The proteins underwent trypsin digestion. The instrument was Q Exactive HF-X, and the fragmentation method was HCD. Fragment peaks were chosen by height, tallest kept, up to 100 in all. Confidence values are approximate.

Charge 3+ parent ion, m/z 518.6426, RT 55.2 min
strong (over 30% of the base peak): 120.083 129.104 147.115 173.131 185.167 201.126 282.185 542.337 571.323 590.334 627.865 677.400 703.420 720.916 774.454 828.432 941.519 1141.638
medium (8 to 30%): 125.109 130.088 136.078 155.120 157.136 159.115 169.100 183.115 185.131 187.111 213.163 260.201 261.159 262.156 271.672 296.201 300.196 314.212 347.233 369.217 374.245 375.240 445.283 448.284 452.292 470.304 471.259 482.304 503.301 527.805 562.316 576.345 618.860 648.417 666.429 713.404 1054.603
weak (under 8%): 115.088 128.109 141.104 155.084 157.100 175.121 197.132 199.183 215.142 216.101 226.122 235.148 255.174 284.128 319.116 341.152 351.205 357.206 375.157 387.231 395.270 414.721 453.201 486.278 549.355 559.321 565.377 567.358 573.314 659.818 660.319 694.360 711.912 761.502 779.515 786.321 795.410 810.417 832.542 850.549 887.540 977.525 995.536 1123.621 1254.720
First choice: ELEVPVIALSQLSR - 90%
Molecular formula: C69H120N18O22
Calculated monoisotopic mass: 1552.8825 Da
Precursor error: +15.1 ppm
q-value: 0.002
Source protein: Replicative DNA helicase (dnaC, A0A1D2LGJ3)
Organism: Brochothrix thermosphacta
Precursor neutral mass: 1552.906 Da
Residues whose order the peaks leave open: E1-V4, P5-V6
Fragment annotation: 175.121 -> y1 | 215.142 -> a2 | 262.156 -> y2 | 375.240 -> y3 | 486.278 -> y4-NH3 | 503.301 -> y4 | 542.337 -> y10^2 | 590.334 -> y5 | 703.420 -> y6 | 774.454 -> y7 | 887.540 -> y8